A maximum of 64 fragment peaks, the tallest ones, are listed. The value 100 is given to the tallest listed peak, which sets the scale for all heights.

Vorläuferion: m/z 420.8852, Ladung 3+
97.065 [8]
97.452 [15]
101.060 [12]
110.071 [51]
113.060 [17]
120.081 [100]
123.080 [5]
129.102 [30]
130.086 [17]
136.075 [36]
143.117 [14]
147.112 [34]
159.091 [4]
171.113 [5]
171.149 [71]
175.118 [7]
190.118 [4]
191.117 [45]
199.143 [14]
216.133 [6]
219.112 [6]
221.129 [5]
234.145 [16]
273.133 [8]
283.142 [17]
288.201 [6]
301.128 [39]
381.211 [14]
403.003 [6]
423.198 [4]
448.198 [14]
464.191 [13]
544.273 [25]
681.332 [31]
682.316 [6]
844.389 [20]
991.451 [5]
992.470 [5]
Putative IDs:
* VVAFYHYFSK (confidence 99%)
Modifications: none
Molecular formula: C64H85N13O14
Calculated monoisotopic mass: 1259.6339 Da
Mass error: -0.1 ppm
Explained intensity: 84%
Backbone bonds with an ion: 8 of 9
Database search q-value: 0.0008
Labelled peaks: immonium F = 120.081; a2 = 171.149; immonium H = 110.071; internal AF-CO = 191.117; internal YH = 301.128; immonium Y = 136.075; y1 = 147.112; y5 = 681.332; y1-H2O = 129.102; y4 = 544.273; y6 = 844.389; y1-NH3 = 130.086; y2 = 234.145; internal FYH = 448.198; b2 = 199.143; y3 = 381.211; internal VA-CO = 143.117; internal YHY = 464.191; internal YH-CO = 273.133; y2-H2O = 216.133; internal AF = 219.112; internal VA = 171.113; y7 = 991.451

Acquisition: Digestion was done with trypsin. The mass spectrometer used for acquisition was Q Exactive Plus.